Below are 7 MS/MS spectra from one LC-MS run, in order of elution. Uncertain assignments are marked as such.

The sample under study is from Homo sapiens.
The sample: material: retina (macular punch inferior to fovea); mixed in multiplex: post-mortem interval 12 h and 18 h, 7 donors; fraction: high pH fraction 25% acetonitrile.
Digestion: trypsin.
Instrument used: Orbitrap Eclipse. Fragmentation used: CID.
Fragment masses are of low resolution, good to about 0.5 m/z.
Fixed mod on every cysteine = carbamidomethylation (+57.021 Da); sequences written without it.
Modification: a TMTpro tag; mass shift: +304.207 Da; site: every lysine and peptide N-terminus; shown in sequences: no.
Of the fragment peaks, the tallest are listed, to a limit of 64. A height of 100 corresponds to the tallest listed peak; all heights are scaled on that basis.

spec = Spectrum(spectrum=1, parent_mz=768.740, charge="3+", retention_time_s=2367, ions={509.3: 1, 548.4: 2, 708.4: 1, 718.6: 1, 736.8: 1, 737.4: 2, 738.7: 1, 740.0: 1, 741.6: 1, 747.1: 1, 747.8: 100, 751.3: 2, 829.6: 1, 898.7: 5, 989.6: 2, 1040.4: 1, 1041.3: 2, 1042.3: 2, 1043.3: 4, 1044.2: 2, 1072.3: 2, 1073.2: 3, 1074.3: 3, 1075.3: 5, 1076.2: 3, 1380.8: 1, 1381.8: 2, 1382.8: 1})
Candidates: not identified

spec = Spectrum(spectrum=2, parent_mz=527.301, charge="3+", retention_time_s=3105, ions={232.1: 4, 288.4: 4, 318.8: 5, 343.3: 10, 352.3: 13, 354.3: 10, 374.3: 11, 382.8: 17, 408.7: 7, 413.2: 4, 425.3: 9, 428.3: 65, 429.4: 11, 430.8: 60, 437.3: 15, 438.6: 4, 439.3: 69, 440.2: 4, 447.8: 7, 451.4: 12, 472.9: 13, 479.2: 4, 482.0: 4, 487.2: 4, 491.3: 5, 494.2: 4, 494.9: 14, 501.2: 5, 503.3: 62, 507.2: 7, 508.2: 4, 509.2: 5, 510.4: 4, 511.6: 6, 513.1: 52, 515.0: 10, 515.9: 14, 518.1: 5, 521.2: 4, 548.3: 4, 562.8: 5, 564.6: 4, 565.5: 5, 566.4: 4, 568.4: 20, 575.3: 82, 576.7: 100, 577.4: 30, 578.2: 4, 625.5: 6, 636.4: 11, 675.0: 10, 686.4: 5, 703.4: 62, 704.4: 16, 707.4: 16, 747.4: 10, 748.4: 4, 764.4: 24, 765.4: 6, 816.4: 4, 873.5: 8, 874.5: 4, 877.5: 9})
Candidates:
- SSR(+0.98)AGLQFPVGR	0.90
Share of listed intensity explained: 63%
Fragment assignments: 232.1 (y2+), 352.3 (y6++), 354.3 (b4++), 382.8 (b5++), 428.3 (y4+), 429.4 (y4+ isotope), 437.3 (y8++), 439.3 (b6++), 472.9 (y9++), 479.2 (b2+), 503.3 (b7++), 575.3 (y5+), 576.7 (b8++), 625.5 (b9++), 636.4 (b3+), 675.0 (b10++), 703.4 (y6+ or b11++), 707.4 (b4+), 747.4 (b5-NH3+), 748.4 (b5-NH3+ isotope), 764.4 (b5+), 765.4 (b5+ isotope), 816.4 (y7+), 873.5 (y8+), 874.5 (y8+ isotope), 877.5 (b6+)

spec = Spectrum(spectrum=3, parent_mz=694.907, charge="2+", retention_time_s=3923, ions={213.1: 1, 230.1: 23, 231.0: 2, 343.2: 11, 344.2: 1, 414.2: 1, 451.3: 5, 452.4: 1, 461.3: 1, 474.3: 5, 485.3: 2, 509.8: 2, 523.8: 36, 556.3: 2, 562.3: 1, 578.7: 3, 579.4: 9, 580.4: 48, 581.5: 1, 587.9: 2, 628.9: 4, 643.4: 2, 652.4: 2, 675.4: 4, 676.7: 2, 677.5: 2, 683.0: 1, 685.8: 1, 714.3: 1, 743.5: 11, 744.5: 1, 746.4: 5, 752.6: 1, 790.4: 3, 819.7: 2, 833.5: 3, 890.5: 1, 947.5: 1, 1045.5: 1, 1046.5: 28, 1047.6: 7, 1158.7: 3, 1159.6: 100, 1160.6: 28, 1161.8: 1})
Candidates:
- GVTIASGGVLPN	0.99
Share of listed intensity explained: 57%
Protein match: Core histone macro-H2A.1 (MACROH2A1, O75367)
Species: Homo sapiens
Fragment assignments: 230.1 (y2+), 343.2 (y3+), 643.4 (y7+), 675.4 (b4+), 746.4 (b5+), 833.5 (b6+), 890.5 (b7+), 947.5 (b8+), 1046.5 (b9+), 1047.6 (b9+ isotope), 1159.6 (b10+), 1160.6 (b10+ isotope)

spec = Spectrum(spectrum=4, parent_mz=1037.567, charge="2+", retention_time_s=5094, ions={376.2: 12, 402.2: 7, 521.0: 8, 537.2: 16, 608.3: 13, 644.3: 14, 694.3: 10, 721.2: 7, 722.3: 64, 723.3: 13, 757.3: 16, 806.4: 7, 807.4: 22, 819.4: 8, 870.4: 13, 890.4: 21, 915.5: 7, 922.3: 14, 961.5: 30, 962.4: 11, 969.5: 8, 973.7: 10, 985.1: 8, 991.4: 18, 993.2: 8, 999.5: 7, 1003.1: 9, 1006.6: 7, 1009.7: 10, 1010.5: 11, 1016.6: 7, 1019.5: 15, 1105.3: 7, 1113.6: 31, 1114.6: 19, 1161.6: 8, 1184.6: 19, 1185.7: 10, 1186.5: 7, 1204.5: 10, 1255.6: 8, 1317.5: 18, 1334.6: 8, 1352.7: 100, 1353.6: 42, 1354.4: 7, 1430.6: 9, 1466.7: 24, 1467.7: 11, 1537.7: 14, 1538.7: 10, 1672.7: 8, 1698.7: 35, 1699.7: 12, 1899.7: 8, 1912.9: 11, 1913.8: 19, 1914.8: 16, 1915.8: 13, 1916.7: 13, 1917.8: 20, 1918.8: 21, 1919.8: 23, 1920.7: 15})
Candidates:
- ACAN(+0.98)PAAGSVILLENLR	0.90
Share of listed intensity explained: 57%
Protein match: Phosphoglycerate kinase 1 (PGK1, P00558)
Species: Homo sapiens
Fragment assignments: 376.2 (b1+), 402.2 (y3+), 644.3 (y5+), 694.3 (a4+), 722.3 (b4+), 723.3 (b4+ isotope), 757.3 (y6+), 819.4 (b5+), 870.4 (y7+), 890.4 (b6+), 961.5 (b7+), 962.4 (b7+ isotope), 969.5 (y8+), 1105.3 (b9+), 1113.6 (y10+), 1114.6 (y10+ isotope), 1184.6 (y11+), 1185.7 (y11+ isotope), 1204.5 (b10+), 1255.6 (y12+), 1317.5 (b11+), 1334.6 (y13-H2O+), 1352.7 (y13+), 1353.6 (y13+ isotope), 1430.6 (b12+), 1467.7 (y14+), 1538.7 (y15+), 1698.7 (y16+), 1699.7 (y16+ isotope)

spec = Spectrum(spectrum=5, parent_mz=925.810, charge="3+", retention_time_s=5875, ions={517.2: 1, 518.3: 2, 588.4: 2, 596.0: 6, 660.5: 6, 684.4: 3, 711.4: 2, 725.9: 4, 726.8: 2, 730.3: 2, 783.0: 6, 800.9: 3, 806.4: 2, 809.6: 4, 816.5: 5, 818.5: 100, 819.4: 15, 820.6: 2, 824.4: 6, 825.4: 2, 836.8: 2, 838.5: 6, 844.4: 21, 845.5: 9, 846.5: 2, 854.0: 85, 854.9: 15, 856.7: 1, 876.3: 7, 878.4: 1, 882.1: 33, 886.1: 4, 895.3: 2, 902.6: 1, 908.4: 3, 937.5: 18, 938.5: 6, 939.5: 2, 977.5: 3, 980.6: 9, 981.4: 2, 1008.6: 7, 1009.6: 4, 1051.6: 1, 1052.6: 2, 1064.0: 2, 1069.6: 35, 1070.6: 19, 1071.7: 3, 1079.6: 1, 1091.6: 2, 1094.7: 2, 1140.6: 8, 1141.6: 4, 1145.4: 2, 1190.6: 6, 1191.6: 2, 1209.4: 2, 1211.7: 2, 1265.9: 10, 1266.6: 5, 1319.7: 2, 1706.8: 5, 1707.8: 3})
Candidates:
- NVSTGDVNVEMNAAPGVDLTQLLN	0.90
Share of listed intensity explained: 59%
Protein match: Keratin, type I cytoskeletal 10 (KRT10, P13645)
Species: Homo sapiens
Fragment assignments: 518.3 (b2+), 684.4 (y6-NH3+), 783.0 (b12++), 816.5 (y7+), 818.5 (b13++), 854.0 (b14++), 878.4 (b6+), 977.5 (b7+), 980.6 (b17++), 1052.6 (y10-NH3+), 1069.6 (y10+), 1070.6 (y10+ isotope), 1091.6 (b8+), 1094.7 (b19++), 1140.6 (y11+), 1141.6 (y11+ isotope), 1190.6 (b9+), 1191.6 (b9+ isotope), 1211.7 (y12+), 1265.9 (b22++), 1319.7 (b10+), 1706.8 (b14+), 1707.8 (b14+ isotope)

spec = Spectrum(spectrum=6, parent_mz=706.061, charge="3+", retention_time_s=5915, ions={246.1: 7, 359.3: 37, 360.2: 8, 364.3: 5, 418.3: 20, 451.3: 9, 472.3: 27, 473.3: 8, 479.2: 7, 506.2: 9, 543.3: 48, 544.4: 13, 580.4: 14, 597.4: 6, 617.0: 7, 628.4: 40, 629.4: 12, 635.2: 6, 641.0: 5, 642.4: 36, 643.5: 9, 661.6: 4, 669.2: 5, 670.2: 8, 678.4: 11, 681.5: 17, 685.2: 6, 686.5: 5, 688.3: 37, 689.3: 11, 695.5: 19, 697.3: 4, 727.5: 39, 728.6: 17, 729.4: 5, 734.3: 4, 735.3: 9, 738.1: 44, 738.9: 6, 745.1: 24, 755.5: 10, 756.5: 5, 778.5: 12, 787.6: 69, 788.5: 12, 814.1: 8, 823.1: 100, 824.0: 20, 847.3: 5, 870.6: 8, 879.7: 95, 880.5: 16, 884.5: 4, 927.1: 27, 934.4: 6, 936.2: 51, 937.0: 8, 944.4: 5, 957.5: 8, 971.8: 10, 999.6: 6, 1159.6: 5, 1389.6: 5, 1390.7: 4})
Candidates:
- LPIVN(+0.98)DCDELVAIIAR	0.95
Share of listed intensity explained: 80%
Protein match: Inosine-5'-monophosphate dehydrogenase 1 (IMPDH1, P20839)
Species: Homo sapiens
Fragment assignments: 246.1 (y2+), 359.3 (y3+), 360.2 (y3+ isotope), 364.3 (b4++), 418.3 (b1+), 472.3 (y4+), 473.3 (y4+ isotope), 543.3 (y5+), 544.4 (y5+ isotope), 580.4 (y10++), 617.0 (b8++), 628.4 (b3+), 629.4 (b3+ isotope), 642.4 (y6+), 643.5 (y6+ isotope), 681.5 (b9++), 686.5 (y12-H2O++), 695.5 (y12++), 727.5 (b4+), 728.6 (b4+ isotope), 738.1 (b10++), 745.1 (y13++), 755.5 (y7+), 756.5 (y7+ isotope), 778.5 (b11-H2O++), 787.6 (b11++), 814.1 (b12-H2O++), 823.1 (b12++), 870.6 (b13-H2O++), 879.7 (b13++), 884.5 (y8+), 927.1 (b14-H2O++), 936.2 (b14++), 957.5 (b6+), 971.8 (b15++), 999.6 (y9+), 1159.6 (y10+), 1389.6 (y12+), 1390.7 (y12+ isotope)

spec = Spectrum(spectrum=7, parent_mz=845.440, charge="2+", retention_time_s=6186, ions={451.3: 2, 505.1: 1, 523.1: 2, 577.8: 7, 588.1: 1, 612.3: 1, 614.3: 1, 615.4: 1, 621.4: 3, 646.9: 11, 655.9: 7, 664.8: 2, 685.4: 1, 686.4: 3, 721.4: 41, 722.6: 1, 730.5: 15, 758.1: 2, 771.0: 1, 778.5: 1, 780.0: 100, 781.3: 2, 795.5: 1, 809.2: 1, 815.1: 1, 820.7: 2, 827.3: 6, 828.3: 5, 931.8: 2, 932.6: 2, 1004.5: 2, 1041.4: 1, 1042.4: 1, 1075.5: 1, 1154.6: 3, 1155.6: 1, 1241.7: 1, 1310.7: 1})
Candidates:
- AFYPEEISSMVL	0.90
Share of listed intensity explained: 9%
Fragment assignments: 686.4 (b3+), 730.5 (b10++), 1154.6 (b7+), 1155.6 (b7+ isotope)